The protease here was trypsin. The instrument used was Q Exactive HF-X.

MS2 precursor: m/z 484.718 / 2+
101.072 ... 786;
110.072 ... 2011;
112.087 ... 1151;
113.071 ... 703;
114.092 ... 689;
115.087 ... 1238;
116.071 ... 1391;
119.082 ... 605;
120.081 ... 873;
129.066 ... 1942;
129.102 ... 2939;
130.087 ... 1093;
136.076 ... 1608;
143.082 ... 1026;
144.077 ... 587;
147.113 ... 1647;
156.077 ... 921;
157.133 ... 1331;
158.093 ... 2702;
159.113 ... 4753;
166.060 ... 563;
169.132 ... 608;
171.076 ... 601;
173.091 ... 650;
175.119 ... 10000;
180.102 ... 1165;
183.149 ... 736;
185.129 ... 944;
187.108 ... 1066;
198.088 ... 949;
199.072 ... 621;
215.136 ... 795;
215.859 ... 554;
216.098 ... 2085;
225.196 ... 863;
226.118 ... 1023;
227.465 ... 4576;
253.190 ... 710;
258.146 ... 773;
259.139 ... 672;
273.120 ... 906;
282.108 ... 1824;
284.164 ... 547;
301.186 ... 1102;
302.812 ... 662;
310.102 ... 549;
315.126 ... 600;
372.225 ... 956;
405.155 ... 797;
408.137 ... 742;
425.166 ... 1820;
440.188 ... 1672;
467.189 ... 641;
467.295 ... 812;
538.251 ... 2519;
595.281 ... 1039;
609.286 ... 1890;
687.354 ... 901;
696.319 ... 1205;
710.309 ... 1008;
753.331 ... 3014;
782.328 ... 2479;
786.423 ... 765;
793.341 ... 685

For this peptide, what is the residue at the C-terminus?
The residue is arginine (R).

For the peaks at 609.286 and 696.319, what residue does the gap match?
The peaks are 87.033 apart, matching serine (S) with residue mass 87.032.

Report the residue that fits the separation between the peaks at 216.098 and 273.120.
Between the peaks lies a gap of 57.022, matching glycine (G), for which the residue mass is 57.021.

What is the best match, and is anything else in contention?
TNGSALC(+45.99)TR 0.99

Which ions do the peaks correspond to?
  112.087 imm(R-NH3)
  158.093 y1-NH3
  175.119 y1
  198.088 b2-H2O
  199.072 b2-NH3
  216.098 b2
  259.139 y2-NH3
  273.120 b3
  408.137 y3-NH3
  425.166 y3
  538.251 y4
  609.286 y5
  696.319 y6
  753.331 y7

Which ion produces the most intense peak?
mz=175.119; ion=y1; description=the last residue (R), charge 1+

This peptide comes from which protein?
Protein flightless-1 homolog (FLII, Q13045), residues 1061 to 1069.